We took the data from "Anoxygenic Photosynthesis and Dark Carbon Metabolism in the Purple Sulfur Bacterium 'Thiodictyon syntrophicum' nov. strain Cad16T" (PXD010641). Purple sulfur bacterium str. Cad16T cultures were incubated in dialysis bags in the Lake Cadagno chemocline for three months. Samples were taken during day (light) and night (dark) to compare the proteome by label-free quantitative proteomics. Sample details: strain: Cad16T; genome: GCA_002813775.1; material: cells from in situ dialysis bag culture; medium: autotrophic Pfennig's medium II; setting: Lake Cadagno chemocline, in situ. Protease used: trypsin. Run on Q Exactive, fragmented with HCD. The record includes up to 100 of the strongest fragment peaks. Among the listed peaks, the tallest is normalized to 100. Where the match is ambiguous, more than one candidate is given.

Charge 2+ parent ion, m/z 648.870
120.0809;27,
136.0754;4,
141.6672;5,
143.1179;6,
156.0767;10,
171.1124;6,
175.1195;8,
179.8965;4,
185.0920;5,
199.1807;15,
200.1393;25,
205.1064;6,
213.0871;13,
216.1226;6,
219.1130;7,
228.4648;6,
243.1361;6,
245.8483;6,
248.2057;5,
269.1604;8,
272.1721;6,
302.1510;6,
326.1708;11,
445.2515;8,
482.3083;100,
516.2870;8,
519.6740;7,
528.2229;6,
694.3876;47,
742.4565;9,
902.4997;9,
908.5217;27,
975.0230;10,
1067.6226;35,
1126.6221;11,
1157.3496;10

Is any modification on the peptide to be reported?
No.

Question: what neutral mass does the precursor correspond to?
Subtract 1.00728 from the m/z and multiply the result by 2: 1295.725 Da.

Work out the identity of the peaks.
175.1195	y1
272.1721	y2
482.3083	y4
694.3876	y6
908.5217	y8
1126.6221	y10
171.1124	b2
143.1179	a2
185.0920	int PD-CO
213.0871	int PD
219.1130	int AF
326.1708	int LPD
120.0809	imm. F

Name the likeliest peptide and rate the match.
VAFATLPDPLPR
Posterior probability: 99%

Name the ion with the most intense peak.
m/z 482.3083 is due to y4, that is, the last 4 residues (PLPR), charge 1+.

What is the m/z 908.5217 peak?
At m/z 908.5217 the ion is y8, which denotes the last 8 residues (TLPDPLPR), charge 1+.

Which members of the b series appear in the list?
b2.

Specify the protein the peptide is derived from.
Efflux transporter periplasmic adaptor subunit (THSYN_03025, A0A2K8U3B5), residues 291 to 302.